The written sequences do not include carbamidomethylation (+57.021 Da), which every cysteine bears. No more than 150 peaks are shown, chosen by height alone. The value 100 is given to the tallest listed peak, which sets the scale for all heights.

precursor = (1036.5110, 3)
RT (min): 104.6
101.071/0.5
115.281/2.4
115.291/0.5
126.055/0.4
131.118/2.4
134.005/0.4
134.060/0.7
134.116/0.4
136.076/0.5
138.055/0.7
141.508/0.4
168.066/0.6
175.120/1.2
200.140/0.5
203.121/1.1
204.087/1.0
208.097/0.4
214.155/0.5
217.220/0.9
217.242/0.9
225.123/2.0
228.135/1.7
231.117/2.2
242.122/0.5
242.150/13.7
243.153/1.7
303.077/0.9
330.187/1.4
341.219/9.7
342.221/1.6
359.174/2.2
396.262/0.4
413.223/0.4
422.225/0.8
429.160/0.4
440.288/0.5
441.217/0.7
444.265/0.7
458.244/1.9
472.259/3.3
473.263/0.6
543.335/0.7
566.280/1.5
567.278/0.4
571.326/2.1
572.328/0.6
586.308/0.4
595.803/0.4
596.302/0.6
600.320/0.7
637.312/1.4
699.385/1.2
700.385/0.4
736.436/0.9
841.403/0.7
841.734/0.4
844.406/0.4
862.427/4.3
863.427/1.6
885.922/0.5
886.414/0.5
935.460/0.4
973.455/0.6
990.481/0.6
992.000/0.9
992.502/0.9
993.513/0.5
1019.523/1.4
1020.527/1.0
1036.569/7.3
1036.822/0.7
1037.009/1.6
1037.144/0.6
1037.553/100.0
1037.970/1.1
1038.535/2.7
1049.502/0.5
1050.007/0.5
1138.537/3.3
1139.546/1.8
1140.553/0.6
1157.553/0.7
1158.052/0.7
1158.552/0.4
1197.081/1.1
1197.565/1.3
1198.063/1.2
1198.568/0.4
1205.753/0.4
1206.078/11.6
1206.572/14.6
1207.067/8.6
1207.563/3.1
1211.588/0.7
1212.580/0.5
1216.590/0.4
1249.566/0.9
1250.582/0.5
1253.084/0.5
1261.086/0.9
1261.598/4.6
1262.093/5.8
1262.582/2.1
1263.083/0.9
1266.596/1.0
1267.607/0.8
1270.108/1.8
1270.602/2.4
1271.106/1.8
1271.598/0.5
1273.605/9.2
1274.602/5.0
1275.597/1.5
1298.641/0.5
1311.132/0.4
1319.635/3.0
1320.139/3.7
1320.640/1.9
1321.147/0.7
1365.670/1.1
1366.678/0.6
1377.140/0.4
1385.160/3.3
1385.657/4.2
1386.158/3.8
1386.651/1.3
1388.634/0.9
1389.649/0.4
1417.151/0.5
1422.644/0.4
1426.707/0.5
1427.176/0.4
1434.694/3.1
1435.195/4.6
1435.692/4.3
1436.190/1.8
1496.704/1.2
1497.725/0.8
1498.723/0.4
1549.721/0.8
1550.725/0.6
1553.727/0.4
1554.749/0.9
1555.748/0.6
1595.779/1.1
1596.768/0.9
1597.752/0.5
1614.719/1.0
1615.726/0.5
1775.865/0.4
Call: IQVMVQP(+15.99)SEDIVRPEN(-17.03)GPEQPQAGSSTSK
Reliability: outside chance, 20%
Runners-up: IQVMVQPSEDIVRP(+15.99)EN(-17.03)GPEQPQAGSSTSK, outside chance, 20%
The peaks do not settle the modification site.
Precursor neutral mass: 3106.511 Da
Labelled peaks (top candidate): 101.071 is Q immonium, 214.155 is a2, 225.123 is b2-NH3, 242.150 is b2, 243.153 is b2 13C, 330.187 is internal VMV, 341.219 is b3, 342.221 is b3 13C, 359.174 is internal QVM, 422.225 is y4, 444.265 is a4, 458.244 is internal QVMV, 472.259 is b4, 473.263 is b4 13C, 543.335 is a5, 566.280 is y6, 567.278 is y6 13C, 571.326 is b5, 572.328 is b5 13C, 637.312 is y7, 699.385 is b6, 700.385 is b6 13C, 862.427 is y9, 863.427 is y9 13C, 973.455 is y10-NH3, 990.481 is y10, 1216.590 is y12, 1273.605 is y13, 1274.602 is y13 13C, 1275.597 is y13 13C2

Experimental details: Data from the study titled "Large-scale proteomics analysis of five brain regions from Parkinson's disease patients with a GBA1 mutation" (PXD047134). Sample: Homo sapiens. Conditions of this sample: material: brain tissue; clinical group: idiopathic Parkinson's disease. Cleavage enzyme: trypsin. Recorded with HCD fragmentation (instrument: Q Exactive HF).